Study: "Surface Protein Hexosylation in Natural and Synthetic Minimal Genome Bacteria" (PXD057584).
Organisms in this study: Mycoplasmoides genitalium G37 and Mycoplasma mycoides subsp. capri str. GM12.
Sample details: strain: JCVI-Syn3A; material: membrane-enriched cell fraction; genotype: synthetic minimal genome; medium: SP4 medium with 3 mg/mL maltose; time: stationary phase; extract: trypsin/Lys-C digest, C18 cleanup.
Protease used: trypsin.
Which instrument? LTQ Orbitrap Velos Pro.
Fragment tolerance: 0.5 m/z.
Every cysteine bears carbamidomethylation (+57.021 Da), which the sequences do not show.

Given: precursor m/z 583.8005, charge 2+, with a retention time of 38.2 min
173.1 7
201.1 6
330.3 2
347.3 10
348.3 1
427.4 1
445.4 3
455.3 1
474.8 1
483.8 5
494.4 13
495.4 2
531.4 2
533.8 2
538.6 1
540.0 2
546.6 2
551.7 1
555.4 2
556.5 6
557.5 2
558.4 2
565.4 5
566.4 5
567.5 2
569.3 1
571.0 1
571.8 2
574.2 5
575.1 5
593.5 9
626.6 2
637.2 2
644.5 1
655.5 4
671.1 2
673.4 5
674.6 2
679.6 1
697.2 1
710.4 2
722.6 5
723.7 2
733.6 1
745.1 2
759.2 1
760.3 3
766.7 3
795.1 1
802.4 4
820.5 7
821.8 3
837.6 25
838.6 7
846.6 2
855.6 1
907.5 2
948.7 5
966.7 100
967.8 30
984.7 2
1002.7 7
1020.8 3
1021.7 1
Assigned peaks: 347.3 (y3 +SIK) | 494.4 (y4 +F) | 593.5 (y5 +V) | 722.6 (y6 +E) | 837.6 (y7 +D) | 966.7 (y8 +E) | 483.8 (y8²⁺) | 201.1 (b2 +SI) | 445.4 (b4 +ED) | 574.2 (b5 +E) | 673.4 (b6 +V) | 1020.8 (b9 +FSI) | 948.7 (y8-H2O) | 655.5 (b6-H2O) | 802.4 (b7-H2O) | 1002.7 (b9-H2O) | 495.4 (y4 isotope) | 674.6 (b6 isotope) | 723.7 (y6 isotope) | 838.6 (y7 isotope) | 967.8 (y8 isotope) | 1021.7 (b9 isotope)
Possible sequences:
1. SIEDEVFSIK (very high, 99%)
Mods: none | Share of listed intensity explained: 72% | Bonds covered: 7 of 9 | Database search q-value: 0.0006 | Order not shown by the fragments: S1-I2, S8-I9